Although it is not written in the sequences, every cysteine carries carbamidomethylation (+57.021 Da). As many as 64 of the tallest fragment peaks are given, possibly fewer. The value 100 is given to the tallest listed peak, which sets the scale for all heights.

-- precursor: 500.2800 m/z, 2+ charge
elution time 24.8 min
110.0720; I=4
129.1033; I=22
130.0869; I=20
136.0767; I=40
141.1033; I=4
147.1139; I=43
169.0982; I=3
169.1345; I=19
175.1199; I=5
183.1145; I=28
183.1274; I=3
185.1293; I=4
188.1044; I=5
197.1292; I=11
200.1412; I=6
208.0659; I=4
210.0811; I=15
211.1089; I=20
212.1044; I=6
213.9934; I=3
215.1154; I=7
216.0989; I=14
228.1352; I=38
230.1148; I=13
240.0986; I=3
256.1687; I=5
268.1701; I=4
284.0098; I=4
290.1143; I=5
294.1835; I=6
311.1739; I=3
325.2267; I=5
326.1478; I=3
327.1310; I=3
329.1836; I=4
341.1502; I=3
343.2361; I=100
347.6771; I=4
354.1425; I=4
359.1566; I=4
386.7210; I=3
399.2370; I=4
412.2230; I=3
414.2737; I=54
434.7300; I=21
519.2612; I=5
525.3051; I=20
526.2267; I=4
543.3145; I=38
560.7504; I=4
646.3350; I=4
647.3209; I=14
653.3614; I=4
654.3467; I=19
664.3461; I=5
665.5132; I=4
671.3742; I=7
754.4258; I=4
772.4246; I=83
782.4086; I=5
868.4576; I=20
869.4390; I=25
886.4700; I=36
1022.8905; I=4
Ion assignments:
| m/z | ion |
|---|---|
| 129.1033 | y1-H2O |
| 130.0869 | y1-NH3 |
| 141.1033 | internal-AP-CO |
| 147.1139 | y1 |
| 169.0982 | internal-AP |
| 169.1345 | internal-PV-CO |
| 188.1044 | internal-NT-CO |
| 197.1292 | internal-PV |
| 200.1412 | a2 |
| 211.1089 | b2-NH3 |
| 212.1044 | internal-TQ-H2O |
| 216.0989 | internal-NT |
| 228.1352 | b2 |
| 230.1148 | internal-TQ |
| 311.1739 | b3-H2O |
| 325.2267 | y3-H2O |
| 329.1836 | b3 |
| 341.1502 | internal-TQE-H2O |
| 343.2361 | y3 |
| 359.1566 | internal-TQE |
| 386.7210 | y7++ |
| 414.2737 | y4 |
| 434.7300 | y8-H2O++ |
| 525.3051 | y5-H2O |
| 543.3145 | y5 |
| 653.3614 | y6-H2O |
| 654.3467 | y6-NH3 |
| 671.3742 | y6 |
| 772.4246 | y7 |
| 868.4576 | y8-H2O |
| 869.4390 | y8-NH3 |
| 886.4700 | y8 |
Putative peptide: INTQEAPVK
Probability: 99%
Modifications: none
Formula: C43H74N12O15
Monoisotopic mass: 998.5397 Da
Intensity explained: 76%
Cleavages seen: 7 of 8
Source protein: Huntingtin-interacting protein 1-related protein (HIP1R, O75146)
Order taken from the database: P7-V8

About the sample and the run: The sample was sourced from Homo sapiens. The technique used to fragment the peptides was HCD.